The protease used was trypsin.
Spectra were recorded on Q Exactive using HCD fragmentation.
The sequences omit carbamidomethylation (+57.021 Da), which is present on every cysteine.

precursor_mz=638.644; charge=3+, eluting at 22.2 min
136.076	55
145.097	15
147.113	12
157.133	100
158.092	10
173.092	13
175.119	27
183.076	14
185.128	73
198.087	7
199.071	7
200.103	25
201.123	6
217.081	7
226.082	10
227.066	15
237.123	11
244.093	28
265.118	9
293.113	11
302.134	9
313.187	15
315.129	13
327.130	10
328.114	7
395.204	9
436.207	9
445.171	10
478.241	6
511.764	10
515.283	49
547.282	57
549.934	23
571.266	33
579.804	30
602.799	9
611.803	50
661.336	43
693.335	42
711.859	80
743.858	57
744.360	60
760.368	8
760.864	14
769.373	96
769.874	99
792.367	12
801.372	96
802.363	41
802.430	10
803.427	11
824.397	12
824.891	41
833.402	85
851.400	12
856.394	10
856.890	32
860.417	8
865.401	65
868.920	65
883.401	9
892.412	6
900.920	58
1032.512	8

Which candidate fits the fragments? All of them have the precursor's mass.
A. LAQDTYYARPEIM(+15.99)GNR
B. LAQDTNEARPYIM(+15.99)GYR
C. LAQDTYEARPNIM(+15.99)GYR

It is C, LAQDTYEARPNIM(+15.99)GYR. The number of matched b and y ions is 9 for A, 10 for B and 15 for C.

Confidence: 99%
Peak annotations: 136.076 imm(Y) | 157.133 a2+ | 158.092 y1-NH3+ | 175.119 y1+ | 185.128 b2+ | 199.071 DT-H2O internal | 200.103 AQ internal | 217.081 DT internal | 237.123 TY-CO internal | 244.093 QD internal | 265.118 TY internal | 293.113 YE internal | 313.187 b3+ | 315.129 AQD internal | 395.204 y3+ | 478.241 y4-CH4SO+ | 511.764 y8++ | 515.283 y9-CH4SO++ | 547.282 y9++ | 579.804 y10-CH4SO++ | 602.799 y10-H2O++ | 611.803 y10++ | 661.336 y11-CH4SO++ | 693.335 y11++ | 711.859 y12-CH4SO++ | 743.858 y12++ | 744.360 y12++ 13C | 760.368 b13++ | 760.864 b13++ 13C | 769.373 y6+ | 792.367 y13-H2O++ | 801.372 y13++ | 833.402 y14-CH4SO++ | 856.394 y14-H2O++ | 856.890 y14-NH3++ | 865.401 y14++ | 868.920 y15-CH4SO++ | 892.412 b8+ | 900.920 y15++